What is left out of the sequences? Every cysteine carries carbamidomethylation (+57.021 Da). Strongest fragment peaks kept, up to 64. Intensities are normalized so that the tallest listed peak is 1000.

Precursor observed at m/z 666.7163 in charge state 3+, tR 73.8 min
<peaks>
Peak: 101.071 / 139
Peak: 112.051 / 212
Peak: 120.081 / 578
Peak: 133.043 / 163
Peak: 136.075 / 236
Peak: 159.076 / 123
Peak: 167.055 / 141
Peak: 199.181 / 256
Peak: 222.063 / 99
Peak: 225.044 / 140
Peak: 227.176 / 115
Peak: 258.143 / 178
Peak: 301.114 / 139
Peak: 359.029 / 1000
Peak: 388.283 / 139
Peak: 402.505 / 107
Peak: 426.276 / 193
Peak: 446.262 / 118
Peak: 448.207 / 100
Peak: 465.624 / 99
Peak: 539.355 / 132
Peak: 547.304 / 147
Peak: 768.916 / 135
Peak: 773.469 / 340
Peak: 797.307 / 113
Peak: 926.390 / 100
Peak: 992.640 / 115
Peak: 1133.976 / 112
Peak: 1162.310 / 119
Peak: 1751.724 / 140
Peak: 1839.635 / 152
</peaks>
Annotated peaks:
y4	446.26
y5	547.30
y7	773.47
b4	426.28
b5	539.36
y2-H2O	258.14
imm(Q)	101.07
imm(C(cam))	133.04
Likeliest peptide: LAQLLNADCLIILTAVEK
How sure: 90%
Modifications: only the fixed ones | Elemental formula: C89H156N22O27S | Mass error: +2.0 ppm | Matched intensity: 24% | Cleavages seen: 5 of 17 | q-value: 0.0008 | Protein: Carbamate kinase (arcC, S6A0G4) | Residues: 217-234 | Observed mass: 1997.127 Da

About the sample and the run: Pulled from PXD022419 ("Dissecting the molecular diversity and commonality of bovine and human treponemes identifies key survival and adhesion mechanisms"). The sample: organism: Treponema pedis; material: cell pellet. Enzyme used for proteolysis: trypsin. Run on Q Exactive.